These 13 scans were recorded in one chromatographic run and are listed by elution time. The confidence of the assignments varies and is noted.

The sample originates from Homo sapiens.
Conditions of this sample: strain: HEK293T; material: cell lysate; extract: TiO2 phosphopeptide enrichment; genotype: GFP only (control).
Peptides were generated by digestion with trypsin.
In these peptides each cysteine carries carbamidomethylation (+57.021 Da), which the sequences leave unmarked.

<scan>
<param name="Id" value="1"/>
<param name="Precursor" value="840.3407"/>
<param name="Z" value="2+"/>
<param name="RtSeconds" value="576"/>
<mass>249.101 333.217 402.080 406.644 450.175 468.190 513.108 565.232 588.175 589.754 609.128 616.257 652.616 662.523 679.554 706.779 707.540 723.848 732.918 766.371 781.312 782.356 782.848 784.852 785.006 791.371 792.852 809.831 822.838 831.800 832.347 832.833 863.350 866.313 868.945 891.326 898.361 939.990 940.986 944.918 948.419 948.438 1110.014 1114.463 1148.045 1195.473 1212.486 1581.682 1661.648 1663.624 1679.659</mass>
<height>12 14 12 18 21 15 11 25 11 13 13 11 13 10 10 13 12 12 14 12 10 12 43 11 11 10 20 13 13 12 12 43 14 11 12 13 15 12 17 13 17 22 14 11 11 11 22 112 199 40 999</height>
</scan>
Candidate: EHSNPS[+79.9663]PSQDTDGTK
Estimated confidence: weak
Measured neutral mass: 1678.667 Da
Explained peaks:
1679.659: precursor
565.232: b5
1212.486: y11
450.175: b4-H2O
948.419: y9
468.190: b4
249.101: b2-H2O
1195.473: y11-NH3

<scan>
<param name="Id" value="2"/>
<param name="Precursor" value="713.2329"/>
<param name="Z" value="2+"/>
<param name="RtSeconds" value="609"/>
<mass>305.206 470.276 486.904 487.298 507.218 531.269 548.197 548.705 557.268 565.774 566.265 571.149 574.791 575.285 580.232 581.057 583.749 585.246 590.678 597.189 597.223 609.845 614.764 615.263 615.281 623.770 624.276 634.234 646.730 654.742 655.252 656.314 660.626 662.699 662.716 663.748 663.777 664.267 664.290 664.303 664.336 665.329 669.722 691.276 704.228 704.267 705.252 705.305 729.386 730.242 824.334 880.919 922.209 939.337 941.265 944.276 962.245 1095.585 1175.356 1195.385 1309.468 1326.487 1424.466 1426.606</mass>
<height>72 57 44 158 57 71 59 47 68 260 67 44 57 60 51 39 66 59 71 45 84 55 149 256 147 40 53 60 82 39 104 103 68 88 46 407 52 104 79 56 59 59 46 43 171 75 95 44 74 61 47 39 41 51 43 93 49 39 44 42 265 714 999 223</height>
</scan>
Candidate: TMSS[+79.9663]DDEDCSAK
Estimated confidence: weak
Other contenders: TMS[+79.9663]SDDEDCSAK (weak)
Localization is not certain.
Measured neutral mass: 1424.451 Da
Explained peaks, assuming the first:
704.228: precursor-H2O++
662.699: y11++
548.197: y10-H3PO4++
580.232: y5
939.337: y8
597.189: y10++
1175.356: y10-H2O
691.276: y6-H2O

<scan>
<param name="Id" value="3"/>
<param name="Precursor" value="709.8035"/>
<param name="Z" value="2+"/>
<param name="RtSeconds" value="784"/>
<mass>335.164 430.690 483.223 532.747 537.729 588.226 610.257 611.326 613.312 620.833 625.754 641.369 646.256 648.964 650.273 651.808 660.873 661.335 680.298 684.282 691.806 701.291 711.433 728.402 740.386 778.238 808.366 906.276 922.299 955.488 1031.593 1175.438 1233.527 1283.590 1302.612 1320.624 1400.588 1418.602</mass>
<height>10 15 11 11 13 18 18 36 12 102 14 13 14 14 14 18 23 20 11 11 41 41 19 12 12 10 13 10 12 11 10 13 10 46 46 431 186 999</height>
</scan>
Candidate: CRT[+79.9663]LS[+79.9663]GSPRPK
Estimated confidence: strong
Theoretical neutral mass: 1417.5939 Da
Error: -1.0 ppm
Measured neutral mass: 1417.592 Da
Explained peaks:
1418.602: precursor
701.291: precursor-NH3++
588.226: b9++
641.369: y6
808.366: y7
1175.438: b9
922.299: b7
778.238: b5

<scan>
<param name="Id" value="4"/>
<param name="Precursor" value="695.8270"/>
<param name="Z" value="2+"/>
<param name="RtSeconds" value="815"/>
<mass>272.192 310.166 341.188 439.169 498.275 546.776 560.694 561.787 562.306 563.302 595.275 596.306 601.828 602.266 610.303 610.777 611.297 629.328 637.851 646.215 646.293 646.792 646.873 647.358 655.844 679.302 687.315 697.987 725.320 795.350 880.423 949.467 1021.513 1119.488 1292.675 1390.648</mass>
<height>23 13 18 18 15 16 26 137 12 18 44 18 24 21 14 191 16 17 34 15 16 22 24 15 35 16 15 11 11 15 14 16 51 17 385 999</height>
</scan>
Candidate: KGSVSHDT[+79.9663]VQPR
Estimated confidence: weak
Measured neutral mass: 1389.639 Da
Explained peaks:
1390.648: precursor
1021.513: b10-H3PO4
596.306: b6
1119.488: b10
687.315: precursor-NH3++
795.350: y6

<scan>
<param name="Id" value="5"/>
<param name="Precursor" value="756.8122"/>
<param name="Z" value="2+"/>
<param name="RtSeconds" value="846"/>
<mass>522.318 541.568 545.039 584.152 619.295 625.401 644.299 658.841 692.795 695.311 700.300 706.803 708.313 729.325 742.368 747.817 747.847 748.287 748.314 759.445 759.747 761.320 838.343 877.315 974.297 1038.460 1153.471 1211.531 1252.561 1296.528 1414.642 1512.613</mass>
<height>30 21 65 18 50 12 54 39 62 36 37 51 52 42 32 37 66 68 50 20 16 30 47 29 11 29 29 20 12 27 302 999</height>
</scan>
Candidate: KGNS[+79.9663]PNSEPPT[+79.9663]PK
Estimated confidence: weak
Other contenders: KGNS[+79.9663]PNS[+79.9663]EPPTPK (very weak); KGNSPNS[+79.9663]EPPT[+79.9663]PK (very weak)
Localization is not certain.
Measured neutral mass: 1511.610 Da
Explained peaks, assuming the first:
1512.613: precursor
748.287: precursor-NH3++
619.295: y5
748.314: y6
747.817: precursor-H2O++
877.315: b8-NH3

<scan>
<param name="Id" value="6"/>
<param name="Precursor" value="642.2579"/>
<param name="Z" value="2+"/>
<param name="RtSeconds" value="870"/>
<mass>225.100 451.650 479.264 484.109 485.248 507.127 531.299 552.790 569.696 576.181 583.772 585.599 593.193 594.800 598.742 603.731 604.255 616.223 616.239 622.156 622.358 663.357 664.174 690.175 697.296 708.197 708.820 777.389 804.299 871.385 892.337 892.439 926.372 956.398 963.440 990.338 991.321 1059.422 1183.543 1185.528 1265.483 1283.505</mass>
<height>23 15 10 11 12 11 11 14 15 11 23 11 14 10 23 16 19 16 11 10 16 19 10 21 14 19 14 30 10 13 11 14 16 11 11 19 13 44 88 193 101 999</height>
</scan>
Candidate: SHS[+79.9663]DNSPNAFK
Estimated confidence: strong
Theoretical neutral mass: 1282.4979 Da
Error: +2.6 ppm
Measured neutral mass: 1282.501 Da
Explained peaks:
1059.422: y9
777.389: y7
598.742: y10++
225.100: b2
708.197: b6
663.357: y6
990.338: b9
892.439: y8
507.127: b4
479.264: y4

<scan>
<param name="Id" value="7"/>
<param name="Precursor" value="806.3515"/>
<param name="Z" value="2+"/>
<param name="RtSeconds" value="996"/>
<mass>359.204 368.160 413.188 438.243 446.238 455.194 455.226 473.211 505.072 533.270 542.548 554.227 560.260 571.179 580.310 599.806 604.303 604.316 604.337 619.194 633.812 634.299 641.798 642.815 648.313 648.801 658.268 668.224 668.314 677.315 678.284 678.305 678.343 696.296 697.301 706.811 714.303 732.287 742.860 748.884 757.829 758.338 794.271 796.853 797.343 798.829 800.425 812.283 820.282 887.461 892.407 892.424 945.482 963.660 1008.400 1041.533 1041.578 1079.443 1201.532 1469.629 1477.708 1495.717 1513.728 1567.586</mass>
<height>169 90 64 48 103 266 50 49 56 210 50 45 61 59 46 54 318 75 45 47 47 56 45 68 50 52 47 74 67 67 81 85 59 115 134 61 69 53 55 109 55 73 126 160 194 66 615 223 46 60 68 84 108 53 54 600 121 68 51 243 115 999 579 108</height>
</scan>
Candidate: AASSSS[+79.9663]PGSPVASSPSR
Estimated confidence: weak
Other contenders: AASSS[+79.9663]SPGSPVASSPSR (very weak); AASS[+79.9663]SSPGSPVASSPSR (very weak)
Localization is not certain.
Measured neutral mass: 1610.688 Da
Explained peaks, assuming the first:
800.425: y8
1041.533: y11
604.303: y6
1469.629: y15
812.283: b9
533.270: y5
797.343: precursor-H2O++
359.204: y3
794.271: b9-H2O
446.238: y4
668.224: b7
714.303: b9-H3PO4
1079.443: b12
642.815: y14-H3PO4++
887.461: y9
571.179: b6
1008.400: b11

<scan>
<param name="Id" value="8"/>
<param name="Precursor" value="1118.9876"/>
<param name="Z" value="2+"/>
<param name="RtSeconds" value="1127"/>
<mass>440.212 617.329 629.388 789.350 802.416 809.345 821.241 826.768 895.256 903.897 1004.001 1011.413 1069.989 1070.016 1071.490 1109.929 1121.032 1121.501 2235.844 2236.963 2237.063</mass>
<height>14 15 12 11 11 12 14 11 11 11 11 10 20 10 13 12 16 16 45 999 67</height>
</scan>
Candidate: TEEARPS[+79.9663]PAPGPGTPTGT[+79.9663]PTR
Estimated confidence: very weak
Other contenders: TEEARPS[+79.9663]PAPGPGT[+79.9663]PTGTPTR (very weak); TEEARPS[+79.9663]PAPGPGTPTGTPT[+79.9663]R (very weak); TEEARPS[+79.9663]PAPGPGTPT[+79.9663]GTPTR (very weak)
Localization is not certain.
Measured neutral mass: 2235.961 Da
Explained peaks, assuming the first:
2236.963: precursor
1069.989: precursor-H3PO4++
1121.501: y11
809.345: y7
903.897: y17++

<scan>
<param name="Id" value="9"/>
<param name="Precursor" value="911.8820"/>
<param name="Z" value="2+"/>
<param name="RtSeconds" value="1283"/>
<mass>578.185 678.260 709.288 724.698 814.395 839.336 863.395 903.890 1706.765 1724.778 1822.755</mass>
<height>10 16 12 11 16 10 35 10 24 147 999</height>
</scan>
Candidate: FLES[+79.9663]PSRSSS[+79.9663]PANQR
Estimated confidence: very weak
Other contenders: FLES[+79.9663]PSRSS[+79.9663]SPANQR (very weak); FLESPS[+79.9663]RSSS[+79.9663]PANQR (very weak); FLESPSRS[+79.9663]SS[+79.9663]PANQR (very weak)
Localization is not certain.
Measured neutral mass: 1821.749 Da
Explained peaks, assuming the first:
1822.755: precursor
839.336: y7

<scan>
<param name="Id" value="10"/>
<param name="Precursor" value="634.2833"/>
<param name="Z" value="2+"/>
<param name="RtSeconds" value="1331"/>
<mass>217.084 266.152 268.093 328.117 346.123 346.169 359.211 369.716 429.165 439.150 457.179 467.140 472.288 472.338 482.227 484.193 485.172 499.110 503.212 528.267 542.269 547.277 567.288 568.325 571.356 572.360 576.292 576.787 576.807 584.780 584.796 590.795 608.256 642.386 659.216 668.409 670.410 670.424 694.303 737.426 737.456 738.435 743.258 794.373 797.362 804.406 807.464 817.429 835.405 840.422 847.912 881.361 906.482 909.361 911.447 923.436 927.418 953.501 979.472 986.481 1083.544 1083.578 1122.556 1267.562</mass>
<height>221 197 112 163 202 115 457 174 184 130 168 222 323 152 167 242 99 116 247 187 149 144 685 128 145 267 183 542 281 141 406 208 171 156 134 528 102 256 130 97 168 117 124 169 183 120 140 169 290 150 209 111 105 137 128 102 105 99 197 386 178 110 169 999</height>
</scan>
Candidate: TDESS[+79.9663]PVLSPR
Estimated confidence: very strong
Theoretical neutral mass: 1266.5493 Da
Error: +2.2 ppm
Measured neutral mass: 1266.552 Da
Explained peaks:
1267.562: precursor
668.409: y6
472.288: y4
835.405: y7
217.084: b2
346.123: b3
328.117: b3-H2O
571.356: y5
909.361: b8
881.361: a8
953.501: y9-H3PO4
737.426: y7-H3PO4

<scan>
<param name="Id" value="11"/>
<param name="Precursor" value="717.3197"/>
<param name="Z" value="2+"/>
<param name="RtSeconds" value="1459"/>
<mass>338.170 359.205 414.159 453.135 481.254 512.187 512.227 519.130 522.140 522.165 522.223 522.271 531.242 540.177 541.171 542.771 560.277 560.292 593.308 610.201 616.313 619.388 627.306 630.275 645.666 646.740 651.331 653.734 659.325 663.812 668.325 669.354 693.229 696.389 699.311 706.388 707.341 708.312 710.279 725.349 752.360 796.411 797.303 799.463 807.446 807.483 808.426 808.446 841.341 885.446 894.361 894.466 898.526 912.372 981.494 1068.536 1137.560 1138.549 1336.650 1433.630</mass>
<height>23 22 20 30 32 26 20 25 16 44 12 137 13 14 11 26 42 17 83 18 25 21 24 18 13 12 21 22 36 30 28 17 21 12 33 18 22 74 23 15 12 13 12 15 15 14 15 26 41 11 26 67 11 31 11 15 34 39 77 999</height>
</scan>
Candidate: T[+79.9663]PSSSSTLAYSPR
Estimated confidence: moderate
Other contenders: TPS[+79.9663]SSSTLAYSPR (very weak)
Localization is not certain.
Measured neutral mass: 1432.625 Da
Explained peaks, assuming the first:
1433.630: precursor
522.271: y4
593.308: y5
708.312: precursor-H2O++
894.466: y8
522.165: b5-H2O
841.341: b8
1138.549: y11-NH3
1137.560: y11-H2O
912.372: b9
453.135: b4
668.325: precursor-H3PO4++
894.361: b9-H2O
359.205: y3
630.275: b7-H3PO4
706.388: y6
807.446: y7
1068.536: y10
540.177: b5
981.494: y9

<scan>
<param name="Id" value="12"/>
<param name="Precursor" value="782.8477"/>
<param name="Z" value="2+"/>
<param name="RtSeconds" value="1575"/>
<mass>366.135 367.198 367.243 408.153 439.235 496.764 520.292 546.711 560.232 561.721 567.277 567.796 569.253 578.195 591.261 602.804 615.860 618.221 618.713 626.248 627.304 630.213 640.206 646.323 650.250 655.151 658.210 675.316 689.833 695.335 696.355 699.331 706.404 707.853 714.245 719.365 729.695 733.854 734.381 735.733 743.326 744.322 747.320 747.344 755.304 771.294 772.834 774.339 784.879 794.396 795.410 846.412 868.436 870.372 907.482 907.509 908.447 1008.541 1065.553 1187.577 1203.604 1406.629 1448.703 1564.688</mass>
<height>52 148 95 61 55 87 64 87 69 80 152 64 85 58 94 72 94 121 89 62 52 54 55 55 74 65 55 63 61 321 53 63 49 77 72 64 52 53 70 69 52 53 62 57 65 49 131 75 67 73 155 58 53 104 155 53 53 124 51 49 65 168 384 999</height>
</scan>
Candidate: ASSSS[+79.9663]GTIVQEAYGK
Estimated confidence: weak
Other contenders: ASSS[+79.9663]SGTIVQEAYGK (very weak); ASS[+79.9663]SSGTIVQEAYGK (very weak)
Localization is not certain.
Measured neutral mass: 1563.681 Da
Explained peaks, assuming the first:
1564.688: precursor
695.335: y6
1406.629: y13
907.482: y8
567.277: y5
367.198: y3
1008.541: y9
870.372: b9
774.339: precursor-NH3++
794.396: y7
560.232: b7-H3PO4
567.796: y11-H3PO4++
747.320: y14++
640.206: b7-H2O
658.210: b7
630.213: a7
733.854: precursor-H3PO4++
1065.553: y10
771.294: b8

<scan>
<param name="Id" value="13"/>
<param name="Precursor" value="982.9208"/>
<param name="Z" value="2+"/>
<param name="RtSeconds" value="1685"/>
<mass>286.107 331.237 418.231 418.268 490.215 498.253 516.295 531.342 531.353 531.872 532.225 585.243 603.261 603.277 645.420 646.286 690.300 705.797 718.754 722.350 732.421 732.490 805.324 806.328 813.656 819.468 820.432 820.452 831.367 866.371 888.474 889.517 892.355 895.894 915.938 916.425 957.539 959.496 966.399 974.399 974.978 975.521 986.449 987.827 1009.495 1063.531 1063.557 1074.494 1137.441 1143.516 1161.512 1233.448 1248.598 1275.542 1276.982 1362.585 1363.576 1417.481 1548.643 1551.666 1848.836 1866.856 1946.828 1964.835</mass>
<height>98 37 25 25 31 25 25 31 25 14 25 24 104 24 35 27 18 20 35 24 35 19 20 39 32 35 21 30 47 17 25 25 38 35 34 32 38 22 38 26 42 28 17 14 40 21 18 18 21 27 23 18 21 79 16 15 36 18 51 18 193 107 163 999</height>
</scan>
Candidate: SSELDASDSSS[+79.9663]SSNLSLAK
Estimated confidence: moderate
Other contenders: SSELDASDSSSS[+79.9663]SNLSLAK (very weak); SSELDASDSS[+79.9663]SSSNLSLAK (very weak)
Localization is not certain.
Measured neutral mass: 1963.827 Da
Explained peaks, assuming the first:
1964.835: precursor
603.261: b6
286.107: b3-H2O
1275.542: y12
1548.643: y15
831.367: y16++
892.355: b9
331.237: y3
819.468: y8
895.894: y17++
732.421: y7
975.521: y10-H3PO4
974.399: precursor-NH3++
888.474: y9-H3PO4
531.353: y5
532.225: b5
418.268: y4
585.243: b6-H2O
805.324: b8
1417.481: b14-NH3
690.300: b7
986.449: y9
1362.585: y13